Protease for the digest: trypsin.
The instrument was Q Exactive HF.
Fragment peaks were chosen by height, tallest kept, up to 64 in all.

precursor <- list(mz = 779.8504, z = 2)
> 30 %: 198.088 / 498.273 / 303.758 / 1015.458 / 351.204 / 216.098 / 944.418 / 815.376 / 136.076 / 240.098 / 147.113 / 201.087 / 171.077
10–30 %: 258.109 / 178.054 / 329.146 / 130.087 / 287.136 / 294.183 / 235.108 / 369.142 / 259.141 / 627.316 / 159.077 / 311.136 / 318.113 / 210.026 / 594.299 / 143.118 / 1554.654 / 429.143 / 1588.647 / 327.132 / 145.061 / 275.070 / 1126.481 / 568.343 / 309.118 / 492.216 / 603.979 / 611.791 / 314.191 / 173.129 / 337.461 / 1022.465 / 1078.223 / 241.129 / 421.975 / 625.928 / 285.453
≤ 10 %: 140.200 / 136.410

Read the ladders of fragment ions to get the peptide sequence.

A precursor at m/z 779.8504 with charge 2+ means a neutral mass of 1557.686 Da.

Starting from water plus a proton (19.018), the y series reads from the C-terminus:
y1 147.113: +128.095 = K
y2 294.183: +147.070 = F
y3 351.204: +57.021 = G
y4 498.273: +147.069 = F
y5 627.316: +129.043 = E
y7 815.376: +188.060 = a gap that fits G + M, or S + T (order open)
y8 944.418: +129.042 = E
y9 1015.458: +71.040 = A
From: last y ion; to: whole peptide (MH+); difference: 543.24 = a gap that this step does not resolve

For the b series, read from the N-terminus and start from a proton (1.007):
b2 159.077: +158.070 = a gap that fits A + S, or G + T (order open)
b3 216.098: +57.021 = G
b4 287.136: +71.038 = A

From b 287.136, y 1015.458 and the neutral mass: 257.11 = a gap that fits A + W, or E + Q (order open)

Result: [158.070 Da]GA[257.11 Da]AE[188.060 Da]EFGFK, incomplete where a mass is shown.

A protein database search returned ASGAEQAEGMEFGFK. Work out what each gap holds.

AS accounts for the 158.070 gap (calc. 158.069).
EQ accounts for the 257.11 gap (calc. 257.101).
GM accounts for the 188.060 gap (calc. 188.062).
Its calculated mass is 1557.677 Da, and the precursor gives 1557.686.

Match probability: 0.99
Fragment matches: y1-NH3 130.087 | internal-SG 145.061 | y1 147.113 | b2 159.077 | b3-H2O 198.088 | internal-AE 201.087 | b3 216.098 | internal-EQ-H2O 240.098 | internal-EQ 258.109 | a4 259.141 | b4 287.136 | y2 294.183 | internal-AEQ-H2O 311.136 | internal-EGM 318.113 | internal-AEQ 329.146 | y3 351.204 | y4 498.273 | y5 627.316 | y7 815.376 | y8 944.418 | y9 1015.458 | y10-NH3 1126.481